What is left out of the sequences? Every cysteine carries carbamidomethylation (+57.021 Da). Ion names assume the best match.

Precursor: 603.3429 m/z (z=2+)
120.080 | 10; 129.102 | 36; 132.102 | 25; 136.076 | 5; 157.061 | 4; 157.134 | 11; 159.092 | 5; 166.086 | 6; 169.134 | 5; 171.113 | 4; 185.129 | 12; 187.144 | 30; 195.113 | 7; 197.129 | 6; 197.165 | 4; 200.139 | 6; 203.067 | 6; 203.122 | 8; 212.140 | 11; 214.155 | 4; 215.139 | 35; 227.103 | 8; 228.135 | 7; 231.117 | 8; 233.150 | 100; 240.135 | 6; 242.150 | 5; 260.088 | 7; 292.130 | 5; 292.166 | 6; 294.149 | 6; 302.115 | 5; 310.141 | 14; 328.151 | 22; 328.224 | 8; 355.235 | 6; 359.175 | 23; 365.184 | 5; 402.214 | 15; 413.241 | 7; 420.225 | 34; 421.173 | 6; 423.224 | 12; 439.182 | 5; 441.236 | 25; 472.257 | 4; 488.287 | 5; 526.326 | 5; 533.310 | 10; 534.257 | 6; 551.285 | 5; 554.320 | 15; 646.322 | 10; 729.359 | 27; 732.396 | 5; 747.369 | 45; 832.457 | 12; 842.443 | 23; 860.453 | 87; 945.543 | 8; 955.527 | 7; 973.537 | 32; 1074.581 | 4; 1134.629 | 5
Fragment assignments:
- 132.102: y1
- 136.076: imm Y
- 215.139: y2-18
- 227.103: int. PE
- 233.150: y2
- 292.130: int. YQ
- 292.166: b2
- 310.141: int. PET-18
- 328.151: int. PET
- 328.224: y3-18
- 365.184: b6-18^2
- 402.214: b3-18
- 420.225: b3
- 441.236: int. PETI
- 554.320: int. PETII
- 646.322: b5
- 729.359: b6-18
- 747.369: b6
- 832.457: a7
- 842.443: b7-18
- 860.453: b7
- 945.543: a8
- 955.527: b8-18
- 973.537: b8
- 1074.581: b9
Candidate: KYQPETIITL (confidence 99%)
Mods: none
Theoretical neutral mass: 1204.6703 Da
Precursor error: +0.8 ppm
Cleavages seen: 7 of 9
From protein: Ig-like domain-containing protein (mrps-27, G5ECC9)
Residues: 118-127
Taxon: Caenorhabditis elegans
Measured neutral mass: 1204.671 Da

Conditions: Organism(s): Caenorhabditis elegans. Recorded for this sample: strain: syp-4::ha(ie29); gfp::cosa-1(meIs8); genotype: HA-tagged SYP-4, GFP-tagged COSA-1; material: meiotic nuclei from germline; time: young adult (48 hours after L1); medium: peptone-enriched nematode growth medium with E. coli OP50; treatment: bait: anti-HA antibody (SYP-4::HA); extract: anti-HA immunoprecipitation, in-gel digestion. Proteins were digested with chymotrypsin.